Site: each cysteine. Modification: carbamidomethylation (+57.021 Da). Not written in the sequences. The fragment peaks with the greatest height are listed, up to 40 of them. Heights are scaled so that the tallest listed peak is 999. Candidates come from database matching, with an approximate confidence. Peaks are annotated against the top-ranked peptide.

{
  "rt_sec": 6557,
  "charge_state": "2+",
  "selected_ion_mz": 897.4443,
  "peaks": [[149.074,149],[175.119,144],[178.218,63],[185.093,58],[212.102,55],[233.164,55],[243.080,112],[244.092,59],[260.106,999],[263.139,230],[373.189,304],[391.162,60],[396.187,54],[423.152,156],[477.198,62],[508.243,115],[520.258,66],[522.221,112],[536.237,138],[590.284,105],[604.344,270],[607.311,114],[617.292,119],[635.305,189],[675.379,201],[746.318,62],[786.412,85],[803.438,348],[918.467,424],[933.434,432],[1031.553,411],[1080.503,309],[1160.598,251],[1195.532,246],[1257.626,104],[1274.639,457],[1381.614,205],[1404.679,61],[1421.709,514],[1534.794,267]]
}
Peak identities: y1 (175.119) | b2-NH3 (243.080) | int. NE (244.092) | b2 (260.106) | b3 (373.189) | int. FNE (391.162) | b4 (520.258) | y6 (604.344) | y7 (675.379) | b6-NH3 (746.318) | y8-NH3 (786.412) | y8 (803.438) | y9 (918.467) | y10 (1031.553) | y11 (1160.598) | y12-NH3 (1257.626) | y12 (1274.639) | y13-NH3 (1404.679) | y13 (1421.709) | y14 (1534.794)
Plausible peptides:
1. MQIFNELDQAGSTLAR - 0.99
Molecular formula: C76H124N22O26S
Precursor error: -2.1 ppm
Intensity explained: 64%
Bond coverage: 10 of 15
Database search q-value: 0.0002
Protein match: Heme oxygenase 2 (HMOX2, P30519)
Neutral mass: 1792.874 Da
Residues whose order the peaks leave open: M1-Q2, G11-A15

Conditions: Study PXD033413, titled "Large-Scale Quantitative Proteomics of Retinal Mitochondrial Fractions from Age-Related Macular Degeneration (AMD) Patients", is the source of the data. Sample origin: Homo sapiens. Sample conditions: material: retinal pigment epithelium, organelle-enriched fraction; clinical group: early AMD (Minnesota Grading System stage 2). Digestion protease: trypsin. Instrument = Orbitrap Fusion Lumos.